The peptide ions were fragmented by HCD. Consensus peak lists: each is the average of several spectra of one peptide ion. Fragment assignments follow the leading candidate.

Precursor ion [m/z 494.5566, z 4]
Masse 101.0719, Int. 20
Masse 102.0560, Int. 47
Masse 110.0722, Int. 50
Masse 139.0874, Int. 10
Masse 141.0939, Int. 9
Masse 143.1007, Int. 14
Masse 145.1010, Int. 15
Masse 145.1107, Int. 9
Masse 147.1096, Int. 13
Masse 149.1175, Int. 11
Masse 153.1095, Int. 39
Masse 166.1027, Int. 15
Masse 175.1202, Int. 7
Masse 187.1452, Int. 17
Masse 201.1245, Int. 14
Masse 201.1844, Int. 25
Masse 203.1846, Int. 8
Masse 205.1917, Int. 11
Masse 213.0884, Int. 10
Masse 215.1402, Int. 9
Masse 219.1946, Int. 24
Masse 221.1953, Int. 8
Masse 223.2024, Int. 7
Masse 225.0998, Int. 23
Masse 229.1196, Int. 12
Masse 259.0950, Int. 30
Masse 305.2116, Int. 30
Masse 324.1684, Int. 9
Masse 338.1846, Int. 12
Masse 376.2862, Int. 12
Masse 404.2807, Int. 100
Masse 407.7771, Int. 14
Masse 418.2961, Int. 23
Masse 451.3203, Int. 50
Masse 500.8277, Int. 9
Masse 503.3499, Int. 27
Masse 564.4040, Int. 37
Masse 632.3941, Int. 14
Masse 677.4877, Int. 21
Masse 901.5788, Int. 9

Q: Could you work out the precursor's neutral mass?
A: 1974.197 Da; that is (m/z − 1.00728) times 4.

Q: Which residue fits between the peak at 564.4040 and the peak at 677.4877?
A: The interval measures 113.0837 and matches leucine or isoleucine (L/I), residue mass 113.0841.

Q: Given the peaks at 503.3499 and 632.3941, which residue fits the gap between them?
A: The observed gap, 129.0442, agrees with the residue mass of glutamate (E), 129.0426.

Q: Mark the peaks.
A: y1 +K[+304.2054] (451.3203), y2 +L (564.4040), y3 +L (677.4877), y4^2 +H (407.7771), y5 +S (901.5788), y6^2 +V (500.8277), b1 +[+304.2054]-V (404.2807), b2 +V (503.3499), b3 +E (632.3941), a1 (376.2862), internal-TL-CO (187.1452), internal-VE-CO (201.1245), internal-TL (215.1402), internal-SH (225.0998), internal-VE (229.1196), internal-EE (259.0950), internal-VSH (324.1684), internal-SHL (338.1846), immonium E (102.0560), immonium H (110.0722), tag ion (305.2116)

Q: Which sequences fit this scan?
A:
#1 [+304.2054]-VVEETLVSHLLK[+304.2054] - 99%